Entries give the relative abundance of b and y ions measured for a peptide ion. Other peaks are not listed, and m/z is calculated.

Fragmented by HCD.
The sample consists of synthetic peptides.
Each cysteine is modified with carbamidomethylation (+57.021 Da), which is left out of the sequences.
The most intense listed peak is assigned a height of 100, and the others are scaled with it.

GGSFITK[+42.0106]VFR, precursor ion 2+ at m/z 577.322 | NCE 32
115.05/1 <b2>
175.12/7 <y1>
202.08/8 <b3>
322.19/13 <y2>
346.71/4 <y5 2+>
349.15/10 <b4>
403.25/4 <y6 2+>
421.26/13 <y3>
462.23/3 <b5>
476.78/2 <y7 2+>
563.28/1 <b6>
591.36/20 <y4>
692.41/100 <y5>
805.49/51 <y6>
952.56/9 <y7>
1039.59/1 <y8>

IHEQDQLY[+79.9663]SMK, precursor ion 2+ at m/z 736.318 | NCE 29
147.11/8 <y1>
251.15/52 <b2>
278.15/5 <y2>
365.19/10 <y3>
380.19/21 <b3>
508.25/5 <b4>
554.23/4 <b8 2+>
608.21/11 <y4>
623.28/8 <b5>
679.78/100 <y10 2+>
721.30/5 <y5>
751.34/6 <b6>
849.36/4 <y6>
864.42/6 <b7>
964.38/12 <y7>
1092.44/6 <y8>
1107.45/7 <b8>
1194.48/4 <b9>
1221.49/41 <y9>
1325.52/3 <b10>
1358.54/1 <y10>

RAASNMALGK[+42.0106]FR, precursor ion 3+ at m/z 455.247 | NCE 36
175.12/20 <y1>
322.19/9 <y2>
386.21/5 <b4>
492.29/7 <y3>
500.26/100 <b5>
549.31/75 <y4>
631.30/42 <b6>
662.40/65 <y5>
702.34/21 <b7>
733.44/21 <y6>

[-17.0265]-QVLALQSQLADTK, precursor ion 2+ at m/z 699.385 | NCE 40
147.11/21 <y1>
211.11/4 <b2>
248.16/35 <y2>
324.19/100 <b3>
363.19/16 <y3>
395.23/40 <b4>
434.22/21 <y4>
508.31/3 <b5>
547.31/14 <y5>
675.37/4 <y6>
762.40/20 <y7>
890.46/8 <y8>
1003.54/5 <y9>
1074.58/4 <y10>